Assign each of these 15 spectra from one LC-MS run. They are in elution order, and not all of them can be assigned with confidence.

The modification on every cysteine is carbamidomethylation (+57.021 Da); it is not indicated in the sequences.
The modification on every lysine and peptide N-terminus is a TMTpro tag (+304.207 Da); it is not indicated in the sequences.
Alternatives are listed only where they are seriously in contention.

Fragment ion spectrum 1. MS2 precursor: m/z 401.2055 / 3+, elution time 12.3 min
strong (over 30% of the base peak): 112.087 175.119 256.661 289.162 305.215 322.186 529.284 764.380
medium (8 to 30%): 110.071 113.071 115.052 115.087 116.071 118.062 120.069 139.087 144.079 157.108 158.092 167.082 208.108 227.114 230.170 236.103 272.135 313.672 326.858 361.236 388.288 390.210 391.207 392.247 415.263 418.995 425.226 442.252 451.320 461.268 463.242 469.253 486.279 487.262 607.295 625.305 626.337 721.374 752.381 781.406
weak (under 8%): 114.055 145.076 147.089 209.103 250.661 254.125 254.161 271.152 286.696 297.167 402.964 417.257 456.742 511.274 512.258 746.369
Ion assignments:
y1 175.12
y5(2+) 322.19
b1 392.25
y1-H2O 157.11
y1-NH3 158.09
y3-NH3 442.25
y4-NH3 529.28
y5-NH3 626.34
y5-NH3(2+) 313.67
b2-H3PO4 461.27
PSQR internal 469.25
immonium R-NH3 112.09
tag ion 305.22
Peptide: SS[Phospho]PSQRR
How sure: fairly confident
Also possible: n/a
Molecular formula: C39[13C]7H82N15[15N]2O18P; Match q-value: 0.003; Organism: Homo sapiens; Neutral mass: 1200.595 Da

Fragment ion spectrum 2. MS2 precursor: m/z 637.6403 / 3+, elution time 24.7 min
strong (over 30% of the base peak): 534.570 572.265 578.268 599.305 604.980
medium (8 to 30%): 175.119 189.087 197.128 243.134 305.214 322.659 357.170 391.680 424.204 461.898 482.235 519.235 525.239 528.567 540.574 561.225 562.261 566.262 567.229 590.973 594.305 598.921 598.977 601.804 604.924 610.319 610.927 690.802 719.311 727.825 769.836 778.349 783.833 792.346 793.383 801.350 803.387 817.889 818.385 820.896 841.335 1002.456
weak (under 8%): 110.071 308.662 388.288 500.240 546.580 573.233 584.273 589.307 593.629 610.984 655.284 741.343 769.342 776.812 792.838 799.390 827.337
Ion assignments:
y1 175.12
y4 482.24
b3 594.31
y7-H3PO4 793.38
y10-H3PO4(2+) 610.32
prec-H3PO4(3+) 604.98
tag ion 305.21
Peptide: SSDRRNS[Phospho]LEGYSR
How sure: leaning
Also possible: SSDRRNSLEGYS[Phospho]R - doubtful
Positional isomers that this scan does not fully resolve.
Organism: Homo sapiens; Neutral mass: 1909.899 Da

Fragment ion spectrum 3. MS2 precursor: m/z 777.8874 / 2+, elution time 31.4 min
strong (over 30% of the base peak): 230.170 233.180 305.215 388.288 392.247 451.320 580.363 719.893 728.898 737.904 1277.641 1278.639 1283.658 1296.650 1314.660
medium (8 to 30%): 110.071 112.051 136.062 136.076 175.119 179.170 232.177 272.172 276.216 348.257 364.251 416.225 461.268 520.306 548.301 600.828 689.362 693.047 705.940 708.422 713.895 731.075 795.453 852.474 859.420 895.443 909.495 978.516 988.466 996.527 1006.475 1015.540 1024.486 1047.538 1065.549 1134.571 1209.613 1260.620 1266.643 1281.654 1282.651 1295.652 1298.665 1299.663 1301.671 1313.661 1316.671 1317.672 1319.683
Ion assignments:
y1 451.32
y2 580.36
y3 708.42
y4 795.45
y5 852.47
y6 909.50
y7 996.53
b1 392.25
y7-H2O 978.52
y8-H3PO4 1065.55
b2-H3PO4 461.27
b3-H3PO4 548.30
b8-H3PO4 1006.48
a1 364.25
prec-H3PO4(2+) 728.90
tag ion 305.22
Peptide: SS[Phospho]SGGSQEK
How sure: fairly confident
Also possible: SSS[Phospho]GGSQEK - doubtful
Positional isomers that this scan does not fully resolve.
Molecular formula: C48[13C]14H106N13[15N]4O26P; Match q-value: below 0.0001; Organism: Homo sapiens; Neutral mass: 1553.760 Da

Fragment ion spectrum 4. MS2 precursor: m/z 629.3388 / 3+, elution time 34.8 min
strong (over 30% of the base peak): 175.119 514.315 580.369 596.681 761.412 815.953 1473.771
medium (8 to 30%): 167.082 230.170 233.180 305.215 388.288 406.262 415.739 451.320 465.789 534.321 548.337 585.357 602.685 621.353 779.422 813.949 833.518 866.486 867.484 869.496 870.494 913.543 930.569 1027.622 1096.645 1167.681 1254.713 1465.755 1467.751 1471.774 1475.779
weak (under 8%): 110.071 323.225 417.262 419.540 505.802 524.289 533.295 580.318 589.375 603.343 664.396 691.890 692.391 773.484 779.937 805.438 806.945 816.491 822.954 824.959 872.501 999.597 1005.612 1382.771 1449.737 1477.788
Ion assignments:
y1 175.12
y4 833.52
y4(2+) 417.26
y5 930.57
y5(2+) 465.79
y6 1027.62
y6(2+) 514.32
b1 406.26
b2 534.32
b3 621.35
b4 692.39
y4-NH3 816.49
y5-NH3 913.54
y6-NH3(2+) 505.80
y7-H3PO4 1096.65
y8-H3PO4 1167.68
y9-H3PO4 1254.71
y10-H3PO4 1382.77
y10-H3PO4(2+) 691.89
b3-H2O 603.34
b5-H3PO4 761.41
a4 664.40
prec-H3PO4(3+) 596.68
tag ion 305.22
Peptide: TQSAS[Phospho]PPPKER
How sure: confident
Also possible: n/a
Molecular formula: C66[13C]14H135N18[15N]4O27P; Organism: Homo sapiens; Neutral mass: 1884.995 Da

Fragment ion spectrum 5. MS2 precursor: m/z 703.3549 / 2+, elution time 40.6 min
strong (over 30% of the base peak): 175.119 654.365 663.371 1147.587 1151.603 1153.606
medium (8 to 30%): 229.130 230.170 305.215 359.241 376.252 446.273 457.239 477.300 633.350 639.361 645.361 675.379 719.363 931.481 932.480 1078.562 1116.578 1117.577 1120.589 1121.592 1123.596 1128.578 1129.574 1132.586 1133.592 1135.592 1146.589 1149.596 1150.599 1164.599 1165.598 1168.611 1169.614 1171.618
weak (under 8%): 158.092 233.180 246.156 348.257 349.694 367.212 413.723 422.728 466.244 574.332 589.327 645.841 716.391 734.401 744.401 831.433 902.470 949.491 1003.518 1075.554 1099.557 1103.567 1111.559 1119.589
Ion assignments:
y1 175.12
y2 246.16
y3 359.24
y4 446.27
y5 574.33
y6 675.38
b1 376.25
b2 477.30
y1-NH3 158.09
y2-NH3 229.13
y7-H3PO4 744.40
y8-H3PO4 831.43
y9-H3PO4 932.48
b4-H3PO4 633.35
b5-H3PO4 734.40
b7-H3PO4 949.49
a1 348.26
prec-H3PO4(2+) 654.37
tag ion 305.22
Peptide: ATSS[Phospho]TQSLAR
How sure: fairly confident
Also possible: ATS[Phospho]STQSLAR - doubtful
Positional isomers that this scan does not fully resolve.
Molecular formula: C48[13C]7H98N15[15N]2O23P; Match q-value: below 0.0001; Organism: Homo sapiens; Neutral mass: 1404.695 Da

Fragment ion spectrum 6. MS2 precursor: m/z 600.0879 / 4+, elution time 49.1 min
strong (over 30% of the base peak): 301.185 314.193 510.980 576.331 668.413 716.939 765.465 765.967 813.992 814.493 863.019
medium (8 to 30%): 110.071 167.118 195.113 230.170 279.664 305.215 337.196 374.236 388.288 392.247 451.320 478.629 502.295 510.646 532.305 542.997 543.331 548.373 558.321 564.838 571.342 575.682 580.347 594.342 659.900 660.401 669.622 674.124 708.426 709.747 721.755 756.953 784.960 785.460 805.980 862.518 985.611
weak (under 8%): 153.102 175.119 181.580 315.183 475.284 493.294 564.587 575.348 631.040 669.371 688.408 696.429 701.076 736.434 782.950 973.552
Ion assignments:
y1 451.32
y2 548.37
y6 985.61
y9(2+) 668.41
y10(2+) 716.94
y11(2+) 765.47
y11(3+) 510.65
y12(2+) 813.99
y12(3+) 543.00
y13(2+) 862.52
y13(3+) 575.35
y15(3+) 669.37
b1 392.25
b2 493.29
y9-NH3(2+) 659.90
y10-NH3(2+) 708.43
y11-NH3(2+) 756.95
b2-H2O 475.28
b3-H3PO4 576.33
PP-CO internal 167.12
PP internal 195.11
tag ion 305.22
y11(3+) M+1 510.98
y12(3+) M+1 543.33
y9-NH3(2+) M+1 660.40
y11(2+) M+1 765.97
y12(2+) M+1 814.49
Peptide: STT[Phospho]PPPPPPRPPSRPK
How sure: fairly confident
Also possible: n/a
Molecular formula: C93[13C]14H176N25[15N]4O30P; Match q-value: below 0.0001; Organism: Homo sapiens; Neutral mass: 2396.322 Da

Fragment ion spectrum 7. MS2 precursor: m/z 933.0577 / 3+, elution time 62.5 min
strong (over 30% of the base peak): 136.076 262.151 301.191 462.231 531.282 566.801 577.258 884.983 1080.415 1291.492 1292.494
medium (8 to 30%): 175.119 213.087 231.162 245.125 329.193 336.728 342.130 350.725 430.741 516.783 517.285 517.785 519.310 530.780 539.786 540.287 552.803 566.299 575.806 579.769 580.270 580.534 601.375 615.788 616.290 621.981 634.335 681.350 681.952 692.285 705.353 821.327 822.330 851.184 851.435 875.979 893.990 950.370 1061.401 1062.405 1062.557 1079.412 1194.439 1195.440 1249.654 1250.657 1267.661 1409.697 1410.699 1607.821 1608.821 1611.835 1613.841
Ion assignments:
y1 175.12
y2 262.15
y4 462.23
y5 577.26
y6 692.29
y7 821.33
y8 950.37
y9 1079.41
y10 1194.44
y11 1291.49
b1(2+) 231.16
b7(2+) 579.77
y2-NH3 245.13
y9-H2O 1061.40
b3-H3PO4 601.38
b3-H3PO4(2+) 301.19
b4-H3PO4(2+) 350.73
b5-H3PO4(2+) 430.74
b7-H3PO4(2+) 530.78
b8-H3PO4(2+) 566.30
PD internal 213.09
PDE internal 342.13
immonium Y 136.08
b7(2+) M+1 580.27
y7 M+1 822.33
y9-H2O M+1 1062.41
y11 M+1 1292.49
Peptide: RAS[Phospho]VCAEAYNPDEEEDDAESR
How sure: confident
Also possible: n/a
Molecular formula: C103[13C]7H171N30[15N]2O49PS; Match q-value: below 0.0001; Organism: Homo sapiens; Neutral mass: 2796.151 Da

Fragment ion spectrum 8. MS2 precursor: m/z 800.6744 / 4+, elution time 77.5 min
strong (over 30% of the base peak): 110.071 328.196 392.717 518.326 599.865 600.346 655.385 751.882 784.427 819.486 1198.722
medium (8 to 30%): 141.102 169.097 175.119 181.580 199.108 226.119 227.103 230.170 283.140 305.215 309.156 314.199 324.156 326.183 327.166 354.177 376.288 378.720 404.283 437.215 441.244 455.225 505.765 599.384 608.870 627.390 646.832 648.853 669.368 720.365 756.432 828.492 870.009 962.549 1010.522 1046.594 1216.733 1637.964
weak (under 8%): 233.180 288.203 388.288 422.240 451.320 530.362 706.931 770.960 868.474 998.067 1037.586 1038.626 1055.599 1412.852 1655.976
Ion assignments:
y1 175.12
y2 288.20
y5 600.35
y8(2+) 648.85
y13(2+) 868.47
b1 404.28
b2 518.33
b3 655.39
b3(2+) 328.20
b4 784.43
b4(2+) 392.72
b5(2+) 441.24
b6 1010.52
b6(2+) 505.77
b10(2+) 646.83
y6-H3PO4 669.37
y8-H3PO4 1198.72
y8-H3PO4(2+) 599.87
y10-H3PO4 1412.85
y10-H3PO4(2+) 706.93
y12-H3PO4(2+) 770.96
y13-H3PO4 1637.96
y13-H3PO4(2+) 819.49
y14-H3PO4(2+) 870.01
y17-H3PO4(2+) 962.55
y18-H3PO4(2+) 998.07
y19-H3PO4(2+) 1046.59
a1 376.29
a3 627.39
a4 756.43
PA-CO internal 141.10
PA internal 169.10
TP internal 199.11
PAG internal 226.12
EP internal 227.10
PAGG internal 283.14
PEP internal 324.16
GATP internal 327.17
PAGGA internal 354.18
PAGGAT internal 455.23
PK internal 530.36
immonium H 110.07
tag ion 305.22
Peptide: VNHEPEPAGGATPGATLPKS[Phospho]PSQLR
How sure: confident
Also possible: n/a
Molecular formula: C124[13C]14H226N35[15N]4O45P; Organism: Homo sapiens; Neutral mass: 3198.668 Da

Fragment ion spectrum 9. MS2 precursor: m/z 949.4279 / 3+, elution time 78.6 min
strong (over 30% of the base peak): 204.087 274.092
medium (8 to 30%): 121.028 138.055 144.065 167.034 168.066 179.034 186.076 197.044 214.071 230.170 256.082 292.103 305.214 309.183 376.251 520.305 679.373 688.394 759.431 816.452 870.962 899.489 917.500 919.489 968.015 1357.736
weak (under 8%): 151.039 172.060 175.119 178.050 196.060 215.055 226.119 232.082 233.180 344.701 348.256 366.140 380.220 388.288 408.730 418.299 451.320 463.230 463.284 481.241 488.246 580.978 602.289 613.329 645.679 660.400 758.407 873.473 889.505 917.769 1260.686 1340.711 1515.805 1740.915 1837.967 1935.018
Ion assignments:
y1 451.32
b1 418.30
y6-H2O 889.51
tag ion 305.21
Peptide: IACEEEFSDS[Phospho]EEEGEGGRK
How sure: doubtful
Also possible: IACEEEFS[Phospho]DSEEEGEGGRK - doubtful
Positional isomers that this scan does not fully resolve.
Neutral mass: 2845.262 Da

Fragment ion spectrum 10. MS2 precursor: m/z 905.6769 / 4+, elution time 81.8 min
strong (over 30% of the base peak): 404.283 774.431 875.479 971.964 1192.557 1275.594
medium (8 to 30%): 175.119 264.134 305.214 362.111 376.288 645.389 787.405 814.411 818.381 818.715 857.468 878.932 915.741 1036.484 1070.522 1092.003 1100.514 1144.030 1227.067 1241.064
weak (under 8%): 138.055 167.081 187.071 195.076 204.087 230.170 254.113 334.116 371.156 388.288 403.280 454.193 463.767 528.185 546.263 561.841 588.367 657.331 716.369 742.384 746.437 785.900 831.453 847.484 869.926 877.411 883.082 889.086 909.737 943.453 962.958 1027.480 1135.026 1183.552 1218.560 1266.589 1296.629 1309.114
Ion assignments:
y1 175.12
y5 546.26
y7 716.37
y8 787.41
y11 1070.52
y13(2+) 657.33
y15(2+) 742.38
y16(2+) 785.90
y17(2+) 814.41
y18(2+) 878.93
y19(2+) 943.45
y20(2+) 971.96
y21(2+) 1036.48
y22(2+) 1100.51
y23(2+) 1144.03
y24(2+) 1192.56
y27(3+) 915.74
b1 404.28
b3 588.37
b4 645.39
b5 774.43
b6 875.48
b22(2+) 1275.59
y13-NH3 1296.63
y18-H2O(2+) 869.93
y20-H2O(2+) 962.96
y21-H2O(2+) 1027.48
y22-NH3(2+) 1092.00
y23-H2O(2+) 1135.03
y24-H2O(2+) 1183.55
y25-H3PO4(2+) 1227.07
b6-H2O 857.47
b22-H2O(2+) 1266.59
a1 376.29
a5 746.44
a6 847.48
GE internal 187.07
PPS[Phospho] internal 362.11
PSGE internal 371.16
tag ion 305.21
Peptide: VPSGETPPS[Phospho]PSQEGEEGSGLSRPGEAGLGGQER
How sure: fairly confident
Also possible: VPSGETPPSPS[Phospho]QEGEEGSGLSRPGEAGLGGQER - doubtful
Positional isomers that this scan does not fully resolve.
Molecular formula: C140[13C]7H237N42[15N]2O60P; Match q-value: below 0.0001; Organism: Homo sapiens; Neutral mass: 3618.678 Da

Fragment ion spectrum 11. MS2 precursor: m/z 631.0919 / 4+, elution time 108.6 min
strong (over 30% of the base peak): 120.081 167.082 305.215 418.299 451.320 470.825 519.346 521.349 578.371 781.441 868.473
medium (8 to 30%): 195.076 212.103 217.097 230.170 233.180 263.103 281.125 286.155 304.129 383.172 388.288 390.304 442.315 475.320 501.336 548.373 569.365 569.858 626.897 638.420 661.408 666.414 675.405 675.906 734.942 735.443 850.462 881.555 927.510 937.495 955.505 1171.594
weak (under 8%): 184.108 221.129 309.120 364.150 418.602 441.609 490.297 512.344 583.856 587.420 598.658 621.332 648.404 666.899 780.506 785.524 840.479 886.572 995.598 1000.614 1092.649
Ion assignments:
y1 451.32
y2(2+) 442.32
y3(2+) 470.83
y4(2+) 521.35
y5(2+) 578.37
y6(2+) 626.90
b1 418.30
b2 519.35
b3 666.41
b4 781.44
b5 868.47
b6 955.51
y4-H2O(2+) 512.34
y5-H2O(2+) 569.37
y5-NH3(2+) 569.86
y7-H3PO4(2+) 661.41
y8-H3PO4(2+) 734.94
b2-H2O 501.34
b3-H2O 648.40
b5-H2O 850.46
b6-H2O 937.50
b8-H3PO4 1171.59
a1 390.30
a3 638.42
a5 840.48
a6 927.51
PN-CO internal 184.11
PN internal 212.10
FD internal 263.10
TFD internal 364.15
immonium F 120.08
tag ion 305.22
y8-H3PO4(2+) M+1 735.44
Peptide: LTFDSSFS[Phospho]PNTGKK
How sure: confident
Also possible: n/a
Molecular formula: C92[13C]21H181N20[15N]6O35P; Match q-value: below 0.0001; Organism: Homo sapiens; Neutral mass: 2520.338 Da

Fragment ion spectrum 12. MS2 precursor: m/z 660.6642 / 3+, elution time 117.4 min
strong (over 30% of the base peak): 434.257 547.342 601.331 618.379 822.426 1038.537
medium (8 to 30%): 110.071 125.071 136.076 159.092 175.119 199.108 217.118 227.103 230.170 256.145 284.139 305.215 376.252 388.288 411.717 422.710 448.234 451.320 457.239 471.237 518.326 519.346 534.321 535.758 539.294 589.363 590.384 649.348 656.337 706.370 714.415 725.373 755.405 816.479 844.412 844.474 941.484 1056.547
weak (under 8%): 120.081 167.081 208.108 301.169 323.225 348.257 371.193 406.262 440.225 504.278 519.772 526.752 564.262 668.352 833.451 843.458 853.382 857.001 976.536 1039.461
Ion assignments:
y2 217.12
y7 853.38
y8 1039.46
b1 434.26
b2 547.34
b3 618.38
b5 844.47
y2-H2O 199.11
y4-H3PO4 371.19
y6-H3PO4 656.34
y7-H3PO4 755.41
y8-H3PO4 941.48
y9-H3PO4 1038.54
y9-H3PO4(2+) 519.77
b12-H3PO4(2+) 833.45
a1 406.26
a2 519.35
a3 590.38
a5 816.48
PE internal 227.10
PW-CO internal 256.15
PW internal 284.14
PWVER internal 668.35
immonium W 159.09
tag ion 305.22
Peptide: ELAPEPWVERAT[Phospho]PT
How sure: confident
Also possible: n/a
Molecular formula: C80[13C]7H136N19[15N]2O29P; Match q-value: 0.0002; Organism: Homo sapiens; Neutral mass: 1978.971 Da

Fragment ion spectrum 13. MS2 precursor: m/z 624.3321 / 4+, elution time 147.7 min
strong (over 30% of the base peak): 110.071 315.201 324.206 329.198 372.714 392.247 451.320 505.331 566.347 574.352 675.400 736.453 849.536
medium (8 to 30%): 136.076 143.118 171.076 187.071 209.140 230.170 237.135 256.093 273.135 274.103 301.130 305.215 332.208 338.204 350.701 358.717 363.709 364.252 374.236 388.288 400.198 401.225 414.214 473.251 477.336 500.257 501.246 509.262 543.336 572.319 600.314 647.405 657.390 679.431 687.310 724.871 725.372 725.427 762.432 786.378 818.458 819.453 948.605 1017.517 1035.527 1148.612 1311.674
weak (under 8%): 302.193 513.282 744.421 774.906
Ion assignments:
y1 451.32
y2 566.35
y3 679.43
y4 736.45
y5 849.54
y6 948.61
y7(2+) 543.34
b1 392.25
b2 505.33
b3-H3PO4 574.35
b4-H3PO4 675.40
b5-H3PO4 762.43
b6-H3PO4 819.45
b8-H3PO4 1035.53
b9-H3PO4 1148.61
b10-H3PO4 1311.67
b11-H3PO4(2+) 724.87
a1 364.25
a2 477.34
GE internal 187.07
HV-CO internal 209.14
HV internal 237.14
SGE-H2O internal 256.09
YH-CO internal 273.14
SGE internal 274.10
YH internal 301.13
YHV internal 400.20
LYH internal 414.21
SLYH internal 501.25
LYHV internal 513.28
immonium H 110.07
immonium Y 136.08
tag ion 305.22
b11-H3PO4(2+) M+1 725.37
Peptide: SLS[Phospho]TSGESLYHVLGLDK
How sure: leaning
Also possible: SLST[Phospho]SGESLYHVLGLDK - doubtful
Positional isomers that this scan does not fully resolve.
Organism: Homo sapiens; Neutral mass: 2493.299 Da

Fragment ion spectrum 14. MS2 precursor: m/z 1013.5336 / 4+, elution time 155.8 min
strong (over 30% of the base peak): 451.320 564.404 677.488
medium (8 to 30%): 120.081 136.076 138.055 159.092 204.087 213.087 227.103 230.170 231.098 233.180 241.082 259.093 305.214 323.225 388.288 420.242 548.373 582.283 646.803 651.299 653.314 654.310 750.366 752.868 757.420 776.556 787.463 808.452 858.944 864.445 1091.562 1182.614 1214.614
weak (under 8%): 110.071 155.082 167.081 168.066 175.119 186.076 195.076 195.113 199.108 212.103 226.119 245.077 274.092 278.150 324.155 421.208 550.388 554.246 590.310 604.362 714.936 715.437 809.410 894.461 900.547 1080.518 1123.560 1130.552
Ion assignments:
y1 451.32
y2 564.40
y3 677.49
y4 776.56
y10(2+) 714.94
b1 420.24
b3 654.31
b5 864.45
b7 1080.52
b3-CH4SO 590.31
b17-H3PO4(2+) 1214.61
PPE internal 324.16
PPPE internal 421.21
PPETE internal 554.25
PPPETE internal 651.30
PPETEV internal 653.31
tag ion 305.21
y10(2+) M+1 715.44
Peptide: DM[Oxidation]SPLSET[Phospho]EM[Oxidation]ALGKDVTPPPETEVVLIK
How sure: doubtful
Also possible: DM[Oxidation]SPLSETEM[Oxidation]ALGKDVT[Phospho]PPPETEVVLIK - doubtful; DM[Oxidation]SPLS[Phospho]ETEM[Oxidation]ALGKDVTPPPETEVVLIK - doubtful
Positional isomers that this scan does not fully resolve.
Organism: Homo sapiens; Neutral mass: 4050.105 Da

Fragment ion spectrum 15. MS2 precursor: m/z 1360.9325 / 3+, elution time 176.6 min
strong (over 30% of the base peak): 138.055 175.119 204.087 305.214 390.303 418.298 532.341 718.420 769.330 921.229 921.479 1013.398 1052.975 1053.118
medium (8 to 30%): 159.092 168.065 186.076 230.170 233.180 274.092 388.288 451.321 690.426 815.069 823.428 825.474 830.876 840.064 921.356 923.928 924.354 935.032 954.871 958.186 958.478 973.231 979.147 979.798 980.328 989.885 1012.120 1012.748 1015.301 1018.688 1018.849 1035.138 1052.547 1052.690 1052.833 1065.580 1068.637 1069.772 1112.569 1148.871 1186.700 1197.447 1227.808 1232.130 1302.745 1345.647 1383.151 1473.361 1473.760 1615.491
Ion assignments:
y1 175.12
y6 769.33
y8 1013.40
b1 418.30
b2 532.34
b3 718.42
y10-H3PO4 1197.45
a1 390.30
a3 690.43
immonium W 159.09
tag ion 305.21
Peptide: LNWLSVDFNNWKDWEDDS[Phospho]DEDMSNFDR
How sure: tentative
Also possible: LNWLS[Phospho]VDFNNWKDWEDDSDEDMSNFDR - tentative
Positional isomers that this scan does not fully resolve.
Organism: Homo sapiens; Neutral mass: 4079.776 Da

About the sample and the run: Sample source (organism): Homo sapiens. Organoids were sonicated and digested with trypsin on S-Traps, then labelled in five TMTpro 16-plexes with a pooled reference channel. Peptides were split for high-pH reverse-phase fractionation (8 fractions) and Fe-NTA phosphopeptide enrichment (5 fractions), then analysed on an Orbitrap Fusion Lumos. Conditions of this sample: material: cortical organoids. The protease used was trypsin. Mass spectrometer: Orbitrap Fusion Lumos. Fragmentation method: HCD.